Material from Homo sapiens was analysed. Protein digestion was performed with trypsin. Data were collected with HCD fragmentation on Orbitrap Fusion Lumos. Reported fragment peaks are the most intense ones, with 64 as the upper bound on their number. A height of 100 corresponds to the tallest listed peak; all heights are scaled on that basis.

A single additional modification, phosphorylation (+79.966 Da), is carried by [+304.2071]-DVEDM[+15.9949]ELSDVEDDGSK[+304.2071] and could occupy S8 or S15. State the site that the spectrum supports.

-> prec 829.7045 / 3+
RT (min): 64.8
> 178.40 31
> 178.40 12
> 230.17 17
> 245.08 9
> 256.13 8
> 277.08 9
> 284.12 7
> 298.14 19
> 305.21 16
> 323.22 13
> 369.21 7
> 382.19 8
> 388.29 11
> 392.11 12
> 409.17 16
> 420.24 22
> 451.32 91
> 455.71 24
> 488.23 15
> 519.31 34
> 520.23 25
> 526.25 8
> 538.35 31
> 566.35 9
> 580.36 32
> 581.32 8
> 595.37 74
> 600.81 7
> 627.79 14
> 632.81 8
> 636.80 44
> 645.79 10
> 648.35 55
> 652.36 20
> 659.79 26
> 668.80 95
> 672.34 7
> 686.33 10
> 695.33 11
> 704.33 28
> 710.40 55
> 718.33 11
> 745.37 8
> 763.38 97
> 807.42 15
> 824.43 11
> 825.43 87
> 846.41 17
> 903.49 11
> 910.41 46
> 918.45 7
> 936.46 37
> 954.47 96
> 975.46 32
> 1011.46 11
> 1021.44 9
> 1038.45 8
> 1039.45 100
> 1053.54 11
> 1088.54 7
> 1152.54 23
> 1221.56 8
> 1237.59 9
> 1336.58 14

A fit to y3 at 595.37, y5 at 825.43 and y6 at 954.47 is obtained with S8 and not with S15. site: S8 | peptide: [+304.2071]-DVEDM[+15.9949]ELS[+79.9663]DVEDDGSK[+304.2071].

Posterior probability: 0.99
Peak labels: y1 +K[+304.2071] at 451.32 | y2 +S at 538.35 | y3 +G at 595.37 | y4 +D at 710.40 | y5 +D at 825.43 | y6 +E at 954.47 | y7 +V at 1053.54 | b1 +[+304.2071]-D at 420.24 | b2 +V at 519.31 | b3 +E at 648.35 | b4 +D at 763.38 | b5 +M[+15.9949] at 910.41 | b6 +E at 1039.45 | b7 +L at 1152.54 | y5-H2O at 807.42 | y6-H2O at 936.46 | y9-H3PO4 at 1237.59 | b4-H2O at 745.37 | b5-CH4SO at 846.41 | b6-CH4SO at 975.46 | b6-H2O at 1021.44 | b7-CH4SO at 1088.54 | b8-H3PO4 at 1221.56 | b9-H3PO4 at 1336.58 | a6 at 1011.46 | int ED at 245.08 | int M[+15.9949]E at 277.08 | int EDM[+15.9949] at 392.11 | cleaved tag at 305.21